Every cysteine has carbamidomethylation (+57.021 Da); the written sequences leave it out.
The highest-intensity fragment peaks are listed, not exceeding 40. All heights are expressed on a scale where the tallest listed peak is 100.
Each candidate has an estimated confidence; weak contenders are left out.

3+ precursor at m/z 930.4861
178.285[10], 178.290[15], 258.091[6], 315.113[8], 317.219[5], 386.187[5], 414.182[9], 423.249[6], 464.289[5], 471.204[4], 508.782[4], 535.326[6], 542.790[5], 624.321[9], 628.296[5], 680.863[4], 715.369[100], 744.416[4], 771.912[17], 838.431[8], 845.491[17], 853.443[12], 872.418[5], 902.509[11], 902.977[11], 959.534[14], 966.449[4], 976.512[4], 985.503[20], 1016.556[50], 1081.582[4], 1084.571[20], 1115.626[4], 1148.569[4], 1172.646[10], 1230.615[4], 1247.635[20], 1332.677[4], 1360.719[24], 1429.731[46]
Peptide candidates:
- IVDADNPLFVYLPCGVGGGPGGVAFGLK	firm
Mods: only the fixed ones | Elemental formula: C129H197N31O36S | Theoretical neutral mass: 2788.4258 Da | Precursor mass error: +3.8 ppm | Explained intensity: 88% | Bond coverage: 16 of 27 | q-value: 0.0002 | Protein match: D-serine dehydratase (dsdA, Q8XCK5)
Peak labels: 258.091 int PC, 315.113 int PCG, 317.219 y3, 414.182 int PCGV, 423.249 y9(2+), 464.289 y4, 471.204 int PCGVG, 508.782 y12(2+), 535.326 y5, 628.296 b6, 715.369 y16(2+), 771.912 y17(2+), 838.431 b8, 845.491 y9, 853.443 y18(2+), 902.509 y10, 902.977 y19(2+), 959.534 y11, 976.512 y20(2+), 985.503 b9, 1016.556 y12, 1081.582 y22(2+), 1084.571 b10, 1115.626 y13, 1172.646 y14, 1230.615 b11-NH3, 1247.635 b11, 1332.677 y15, 1360.719 b12, 1429.731 y16

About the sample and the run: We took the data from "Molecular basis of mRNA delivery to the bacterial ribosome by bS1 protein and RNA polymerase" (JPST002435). The sample material stems from Escherichia coli. Digested with trypsin. Fragmentation: HCD; instrument: Orbitrap Fusion Lumos.